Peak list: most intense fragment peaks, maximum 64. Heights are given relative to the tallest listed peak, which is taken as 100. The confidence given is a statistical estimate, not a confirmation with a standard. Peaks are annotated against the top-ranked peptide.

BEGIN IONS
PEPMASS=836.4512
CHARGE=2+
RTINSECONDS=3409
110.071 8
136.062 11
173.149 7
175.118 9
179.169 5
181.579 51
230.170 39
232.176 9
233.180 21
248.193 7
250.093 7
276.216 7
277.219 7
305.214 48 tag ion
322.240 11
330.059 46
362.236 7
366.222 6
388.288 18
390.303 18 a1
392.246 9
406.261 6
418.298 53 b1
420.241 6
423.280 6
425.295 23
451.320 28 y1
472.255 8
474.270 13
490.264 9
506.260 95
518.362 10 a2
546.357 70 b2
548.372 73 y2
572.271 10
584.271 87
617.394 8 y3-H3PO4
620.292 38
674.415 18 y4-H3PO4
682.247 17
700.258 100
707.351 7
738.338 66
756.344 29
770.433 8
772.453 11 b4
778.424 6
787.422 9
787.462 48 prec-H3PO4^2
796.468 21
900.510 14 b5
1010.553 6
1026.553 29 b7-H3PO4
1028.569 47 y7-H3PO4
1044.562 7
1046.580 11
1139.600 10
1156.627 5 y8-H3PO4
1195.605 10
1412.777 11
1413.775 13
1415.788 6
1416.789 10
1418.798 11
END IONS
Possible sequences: {"[TMTpro]-LQPEQGS[Phospho]PK[TMTpro]": "confident, 99%"}
Mods: a TMTpro tag on the N-terminus, phosphorylation on S7 and a TMTpro tag on K9 | Calculated monoisotopic mass: 1670.8890 Da | Precursor error: -0.7 ppm | Intensity explained: 34% | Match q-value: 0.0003 | Neutral mass: 1670.888 Da

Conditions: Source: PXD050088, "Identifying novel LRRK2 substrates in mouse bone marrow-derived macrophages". Material from Mus musculus was analysed. Recorded for this sample: material: bone marrow-derived macrophages. Cleavage enzyme: trypsin. Instrument: Orbitrap Eclipse; fragmentation: HCD.